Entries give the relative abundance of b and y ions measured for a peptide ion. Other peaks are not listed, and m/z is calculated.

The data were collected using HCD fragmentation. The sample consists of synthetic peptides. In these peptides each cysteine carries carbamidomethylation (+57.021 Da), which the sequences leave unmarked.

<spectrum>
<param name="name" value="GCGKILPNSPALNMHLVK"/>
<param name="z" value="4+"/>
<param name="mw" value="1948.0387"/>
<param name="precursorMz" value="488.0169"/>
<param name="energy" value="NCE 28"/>
<masses>147.113 218.059 246.181 275.081 315.176 341.532 359.265 363.702 370.543 371.207 403.176 420.723 427.749 440.908 463.268 464.239 496.324 511.794 516.260 555.310 578.003 612.332 627.365 629.344 631.346 660.858 661.848 717.400 741.408 840.440 854.492 925.529 1022.582 1109.614</masses>
<heights>0.190 0.190 0.110 0.010 0.010 0.270 0.070 0.130 0.040 0.060 0.110 0.070 0.070 0.270 0.130 0.090 0.110 1.000 0.430 0.220 0.070 0.070 0.150 0.640 0.050 0.260 0.040 0.060 0.340 0.150 0.250 0.190 0.180 0.050</heights>
<label>"y1" "b2" "y2" "b3" "b6++" "y9+++" "y3" "b7++" "y10+++" "y6++" "b4" "b8++" "y7++" "y12+++" "y8++" "b9++" "y4" "y9++" "b5" "y10++" "y16+++" "y11++" "y5" "b6" "y17+++" "y12++" "b13++" "y13++" "y6" "b8" "y7" "y8" "y9" "y10"</label>
</spectrum>

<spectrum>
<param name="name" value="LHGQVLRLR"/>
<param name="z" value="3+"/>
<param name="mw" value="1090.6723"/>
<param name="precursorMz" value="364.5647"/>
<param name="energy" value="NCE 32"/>
<masses>175.119 251.150 279.198 288.203 328.732 392.761 421.272 444.304 489.801 557.388 656.457 841.537</masses>
<heights>0.180 0.120 0.010 0.070 0.020 0.050 1.000 0.010 0.160 0.020 0.020 0.010</heights>
<label>"y1" "b2" "y4++" "y2" "y5++" "y6++" "y7++" "y3" "y8++" "y4" "y5" "y7"</label>
</spectrum>

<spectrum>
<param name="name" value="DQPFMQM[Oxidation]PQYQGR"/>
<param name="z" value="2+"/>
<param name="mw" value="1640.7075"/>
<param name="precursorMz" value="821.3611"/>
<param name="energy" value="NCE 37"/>
<masses>175.119 232.140 244.093 341.146 360.199 374.690 488.214 523.262 699.818 748.374 895.409 1023.468 1154.508 1301.577 1398.629</masses>
<heights>0.070 0.130 0.350 0.060 0.110 0.030 0.040 0.130 0.020 1.000 0.130 0.080 0.100 0.040 0.030</heights>
<label>"y1" "y2" "b2" "b3" "y3" "y6++" "b4" "y4" "y11++" "y6" "y7" "y8" "y9" "y10" "y11"</label>
</spectrum>

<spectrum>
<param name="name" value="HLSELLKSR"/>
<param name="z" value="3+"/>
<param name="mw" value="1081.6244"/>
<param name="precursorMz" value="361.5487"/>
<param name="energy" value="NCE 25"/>
<masses>175.119 195.627 251.150 252.169 262.151 308.711 338.182 373.232 390.246 416.748 467.225 473.290 503.330 580.309 616.414 693.393 745.457 832.489</masses>
<heights>0.070 0.080 0.280 0.160 0.390 0.200 0.050 0.030 1.000 0.350 0.580 0.400 0.470 0.520 0.090 0.060 0.040 0.040</heights>
<label>"y1" "y3++" "b2" "y4++" "y2" "y5++" "b3" "y6++" "y3" "y7++" "b4" "y8++" "y4" "b5" "y5" "b6" "y6" "y7"</label>
</spectrum>

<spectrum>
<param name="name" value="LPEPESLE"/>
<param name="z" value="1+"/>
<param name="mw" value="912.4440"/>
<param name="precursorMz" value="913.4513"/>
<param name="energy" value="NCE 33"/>
<masses>148.060 211.144 261.145 340.187 348.177 566.282 574.272 653.314 766.398 800.367</masses>
<heights>0.070 0.180 0.080 0.270 0.110 0.120 1.000 0.140 0.070 0.110</heights>
<label>"y1" "b2" "y2" "b3" "y3" "b5" "y5" "b6" "b7" "y7"</label>
</spectrum>

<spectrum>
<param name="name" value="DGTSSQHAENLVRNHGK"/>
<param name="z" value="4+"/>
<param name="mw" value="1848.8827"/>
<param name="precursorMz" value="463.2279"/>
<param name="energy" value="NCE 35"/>
<masses>147.113 173.056 204.134 228.122 274.103 341.193 355.706 412.248 425.562 468.248 469.270 497.259 526.269 533.791 559.952 569.310 611.337 637.839 701.869 710.406 745.385 788.901 1066.575</masses>
<heights>0.560 0.280 0.330 0.020 0.080 0.050 0.030 0.040 0.350 0.090 0.160 0.430 1.000 0.220 0.210 0.680 0.070 0.470 0.060 0.050 0.120 0.070 0.040</heights>
<label>"y1" "b2" "y2" "y4++" "b3" "y3" "y6++" "y7++" "y11+++" "y12+++" "y8++" "y13+++" "y14+++" "y9++" "y15+++" "y10++" "y5" "y11++" "y12++" "y6" "y13++" "y14++" "y9"</label>
</spectrum>

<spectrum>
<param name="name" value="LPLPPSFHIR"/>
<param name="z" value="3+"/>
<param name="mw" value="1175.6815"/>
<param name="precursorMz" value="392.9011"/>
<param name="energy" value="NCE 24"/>
<masses>175.119 211.144 213.135 288.203 378.711 425.262 427.238 483.780 532.306 572.330 659.362 756.415 853.468</masses>
<heights>0.010 0.150 0.010 0.010 0.110 0.020 1.000 0.030 0.010 0.020 0.020 0.140 0.070</heights>
<label>"y1" "b2" "y3++" "y2" "y6++" "y3" "y7++" "y8++" "y9++" "y4" "y5" "y6" "y7"</label>
</spectrum>

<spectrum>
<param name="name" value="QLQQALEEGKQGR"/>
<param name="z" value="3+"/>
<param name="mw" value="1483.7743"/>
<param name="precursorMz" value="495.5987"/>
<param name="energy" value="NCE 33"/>
<masses>175.119 232.140 242.150 244.651 273.161 337.683 360.199 370.208 402.204 458.746 488.294 494.265 498.267 545.315 558.294 569.304 622.323 674.358 678.865 803.401 916.485 987.522 1115.580</masses>
<heights>0.104 0.286 0.312 0.065 0.416 0.286 0.636 0.143 0.455 0.688 0.182 1.000 0.026 0.987 0.377 0.039 0.182 0.831 0.078 0.779 0.247 0.182 0.039</heights>
<label>"y1" "y2" "b2" "y4++" "y5++" "y6++" "y3" "b3" "y7++" "y8++" "y4" "y9++" "b4" "y5" "y10++" "b5" "y11++" "y6" "y12++" "y7" "y8" "y9" "y10"</label>
</spectrum>

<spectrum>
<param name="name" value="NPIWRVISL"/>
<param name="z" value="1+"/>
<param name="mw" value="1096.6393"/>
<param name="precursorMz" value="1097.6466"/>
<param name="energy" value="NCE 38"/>
<masses>212.103 325.187 511.266 587.388 667.367 766.436 773.467 879.520 966.552</masses>
<heights>0.270 1.000 0.130 0.100 0.400 0.120 0.110 0.080 0.150</heights>
<label>"b2" "b3" "b4" "y5" "b5" "b6" "y6" "b7" "b8"</label>
</spectrum>

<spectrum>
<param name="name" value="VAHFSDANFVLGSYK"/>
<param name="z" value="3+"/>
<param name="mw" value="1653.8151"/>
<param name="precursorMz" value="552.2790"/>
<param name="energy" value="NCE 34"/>
<masses>147.113 171.113 308.172 310.176 329.153 364.672 397.208 421.693 454.230 455.240 495.227 542.272 567.314 657.299 666.382 728.336 813.451 842.379 927.493 989.448 1088.516</masses>
<heights>0.140 0.040 0.200 0.190 0.030 0.050 0.130 0.040 0.520 0.190 0.040 0.040 1.000 0.190 0.360 0.220 0.110 0.570 0.010 0.240 0.020</heights>
<label>"y1" "b2" "b3" "y2" "b6++" "b7++" "y3" "b8++" "y4" "b4" "b9++" "b5" "y5" "b6" "y6" "b7" "y7" "b8" "y8" "b9" "b10"</label>
</spectrum>

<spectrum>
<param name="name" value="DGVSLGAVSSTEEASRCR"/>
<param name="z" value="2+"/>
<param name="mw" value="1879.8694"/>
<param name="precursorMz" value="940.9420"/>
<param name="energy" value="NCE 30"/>
<masses>175.119 272.124 359.156 600.299 649.320 705.326 761.868 778.362 805.384 854.918 883.429 1182.517 1409.644</masses>
<heights>0.030 0.020 0.030 0.020 0.030 0.020 0.030 0.040 0.060 0.020 1.000 0.030 0.020</heights>
<label>"y1" "b3" "b4" "b7" "y5" "y13++" "y14++" "y6" "y15++" "y16++" "y17++" "y10" "y13"</label>
</spectrum>